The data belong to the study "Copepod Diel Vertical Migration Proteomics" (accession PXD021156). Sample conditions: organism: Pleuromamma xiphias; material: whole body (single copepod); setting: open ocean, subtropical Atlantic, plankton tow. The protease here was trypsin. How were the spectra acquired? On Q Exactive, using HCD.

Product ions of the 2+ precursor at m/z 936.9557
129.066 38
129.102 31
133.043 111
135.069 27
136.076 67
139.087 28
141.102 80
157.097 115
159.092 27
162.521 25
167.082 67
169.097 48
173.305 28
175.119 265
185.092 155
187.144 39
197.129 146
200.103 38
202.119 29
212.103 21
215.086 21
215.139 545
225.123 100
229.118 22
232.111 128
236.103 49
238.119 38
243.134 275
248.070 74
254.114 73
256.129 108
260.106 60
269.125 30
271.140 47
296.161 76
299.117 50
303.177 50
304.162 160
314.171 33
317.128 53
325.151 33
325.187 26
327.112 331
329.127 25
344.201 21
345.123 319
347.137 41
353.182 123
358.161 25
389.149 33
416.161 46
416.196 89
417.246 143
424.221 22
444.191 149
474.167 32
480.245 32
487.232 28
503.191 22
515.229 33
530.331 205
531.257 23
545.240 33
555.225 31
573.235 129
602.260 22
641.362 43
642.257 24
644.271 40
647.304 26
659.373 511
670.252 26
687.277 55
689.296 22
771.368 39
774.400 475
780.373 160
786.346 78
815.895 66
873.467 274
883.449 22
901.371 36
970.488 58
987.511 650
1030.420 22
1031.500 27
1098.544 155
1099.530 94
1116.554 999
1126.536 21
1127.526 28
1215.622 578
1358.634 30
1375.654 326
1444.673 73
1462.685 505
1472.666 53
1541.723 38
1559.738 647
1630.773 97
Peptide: no confident match
Observed mass: 1871.897 Da